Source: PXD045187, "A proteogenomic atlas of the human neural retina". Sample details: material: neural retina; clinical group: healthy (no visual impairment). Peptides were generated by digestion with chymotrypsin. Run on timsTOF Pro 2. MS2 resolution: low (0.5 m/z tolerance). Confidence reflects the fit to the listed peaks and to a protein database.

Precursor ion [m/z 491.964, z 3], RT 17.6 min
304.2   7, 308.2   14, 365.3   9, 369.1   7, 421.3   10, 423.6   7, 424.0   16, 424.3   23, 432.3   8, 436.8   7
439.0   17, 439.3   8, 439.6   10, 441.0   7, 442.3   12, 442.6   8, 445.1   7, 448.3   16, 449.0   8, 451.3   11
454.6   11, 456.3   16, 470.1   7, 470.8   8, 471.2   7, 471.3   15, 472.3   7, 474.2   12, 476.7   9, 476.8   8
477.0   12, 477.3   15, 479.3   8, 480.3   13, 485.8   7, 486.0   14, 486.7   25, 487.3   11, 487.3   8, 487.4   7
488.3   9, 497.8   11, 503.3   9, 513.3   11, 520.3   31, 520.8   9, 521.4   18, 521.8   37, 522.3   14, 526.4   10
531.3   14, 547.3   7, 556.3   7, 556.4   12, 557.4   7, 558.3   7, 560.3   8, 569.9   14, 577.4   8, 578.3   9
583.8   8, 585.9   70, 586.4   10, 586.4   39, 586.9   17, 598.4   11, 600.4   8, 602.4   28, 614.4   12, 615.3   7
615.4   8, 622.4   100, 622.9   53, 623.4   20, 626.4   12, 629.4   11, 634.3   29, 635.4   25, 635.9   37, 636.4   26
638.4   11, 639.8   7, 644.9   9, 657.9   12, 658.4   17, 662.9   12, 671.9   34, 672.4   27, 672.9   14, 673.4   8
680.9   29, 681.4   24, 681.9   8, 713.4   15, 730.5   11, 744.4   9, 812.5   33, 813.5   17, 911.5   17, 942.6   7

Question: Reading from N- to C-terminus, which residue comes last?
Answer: That is leucine or isoleucine (L/I).

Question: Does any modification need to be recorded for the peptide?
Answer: Negative.

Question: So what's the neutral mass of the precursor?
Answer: Neutral mass: 1472.870 Da; formula: (m/z − 1.00728) × 3.

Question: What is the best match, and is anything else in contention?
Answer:
1. GFVKVAKEQGAKVL, 0.99

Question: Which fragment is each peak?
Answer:
m/z 304.2: b3
m/z 432.3: b4
m/z 436.8: y8++
m/z 487.3: y5
m/z 521.8: y10++
m/z 531.3: b5
m/z 558.3: b11++
m/z 585.9: y11++
m/z 602.4: b6
m/z 622.4: b12++
m/z 671.9: b13++
m/z 730.5: b7
m/z 744.4: y7

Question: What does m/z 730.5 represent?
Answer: mz=730.5; ion=b7; description=the first 7 residues (GFVKVAK), charge 1+

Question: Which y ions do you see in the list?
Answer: y5, y7, y8, y10 and y11.